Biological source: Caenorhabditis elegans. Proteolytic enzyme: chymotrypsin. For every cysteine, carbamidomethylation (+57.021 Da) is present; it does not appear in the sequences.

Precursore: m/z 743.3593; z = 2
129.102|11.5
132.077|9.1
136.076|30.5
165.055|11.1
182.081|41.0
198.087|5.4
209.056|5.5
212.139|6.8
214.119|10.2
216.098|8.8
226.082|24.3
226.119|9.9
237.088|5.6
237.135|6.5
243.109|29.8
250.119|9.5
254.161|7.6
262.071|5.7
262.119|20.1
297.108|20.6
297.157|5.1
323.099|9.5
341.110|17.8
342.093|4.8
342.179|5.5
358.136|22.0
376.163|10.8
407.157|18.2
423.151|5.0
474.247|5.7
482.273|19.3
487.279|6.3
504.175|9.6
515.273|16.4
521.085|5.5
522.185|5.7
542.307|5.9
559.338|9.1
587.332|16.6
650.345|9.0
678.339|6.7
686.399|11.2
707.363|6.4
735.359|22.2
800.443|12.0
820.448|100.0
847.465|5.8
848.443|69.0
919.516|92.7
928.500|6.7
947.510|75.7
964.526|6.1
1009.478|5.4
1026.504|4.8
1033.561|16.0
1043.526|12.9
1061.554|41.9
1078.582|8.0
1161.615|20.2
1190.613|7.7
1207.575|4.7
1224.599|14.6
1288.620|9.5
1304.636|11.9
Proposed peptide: GGFPRYGIVNQDY
Reliability: very high, 99%
Lower-ranked matches: none
Molecular formula: C68H96N18O20
Precursor error: -0.5 ppm
Explained intensity: 65%
Cleavages seen: 9 of 12
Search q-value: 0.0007
Protein match: Large ribosomal subunit protein uL3 (rpl-3, P50880)
Position in protein: 315-327
Specificity: one end was not made by the enzyme
Peaks accounted for: 182.081 [y1], 297.108 [y2], 1224.599 [y10], 262.119 [b3], 515.273 [b5], 678.339 [b6], 735.359 [b7], 848.443 [b8], 947.510 [b9], 1061.554 [b10], 1304.636 [b12], 407.157 [y3-H2O], 522.185 [y4-NH3], 1207.575 [y10-NH3], 487.279 [a5], 650.345 [a6], 707.363 [a7], 820.448 [a8], 919.516 [a9], 1033.561 [a10], 342.179 [internal VNQ], 358.136 [internal NQD], 474.247 [internal PRYG], 587.332 [internal PRYGI], 686.399 [internal PRYGIV], 136.076 [imm Y]